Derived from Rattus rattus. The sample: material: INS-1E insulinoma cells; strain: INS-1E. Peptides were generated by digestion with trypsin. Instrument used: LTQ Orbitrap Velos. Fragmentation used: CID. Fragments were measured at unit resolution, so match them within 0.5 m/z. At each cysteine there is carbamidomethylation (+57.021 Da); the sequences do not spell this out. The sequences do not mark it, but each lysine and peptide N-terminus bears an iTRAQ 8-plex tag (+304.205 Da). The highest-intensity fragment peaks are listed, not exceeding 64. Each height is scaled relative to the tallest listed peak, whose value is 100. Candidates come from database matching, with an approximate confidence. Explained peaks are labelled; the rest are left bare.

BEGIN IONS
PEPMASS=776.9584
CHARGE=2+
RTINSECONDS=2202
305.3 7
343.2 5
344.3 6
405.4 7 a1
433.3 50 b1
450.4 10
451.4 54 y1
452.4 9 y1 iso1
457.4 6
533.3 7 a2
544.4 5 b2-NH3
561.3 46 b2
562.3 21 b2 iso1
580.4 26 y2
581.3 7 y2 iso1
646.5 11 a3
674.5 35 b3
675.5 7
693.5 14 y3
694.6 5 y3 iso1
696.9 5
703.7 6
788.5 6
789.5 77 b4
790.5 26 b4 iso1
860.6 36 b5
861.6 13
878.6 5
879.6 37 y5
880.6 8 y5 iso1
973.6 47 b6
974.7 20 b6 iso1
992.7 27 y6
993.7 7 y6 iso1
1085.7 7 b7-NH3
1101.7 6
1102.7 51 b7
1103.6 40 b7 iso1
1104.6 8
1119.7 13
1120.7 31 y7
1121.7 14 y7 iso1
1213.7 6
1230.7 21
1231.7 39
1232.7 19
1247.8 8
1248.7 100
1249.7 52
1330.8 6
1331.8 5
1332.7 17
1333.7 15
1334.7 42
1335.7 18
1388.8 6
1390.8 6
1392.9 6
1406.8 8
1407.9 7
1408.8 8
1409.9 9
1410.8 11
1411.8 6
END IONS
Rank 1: QQLDAIEK
Confidence in the match: very high
Precursor mass error: -3.8 ppm; Intensity explained: 58%; Cleavages seen: 7 of 7; Order not fixed by the main ion series: none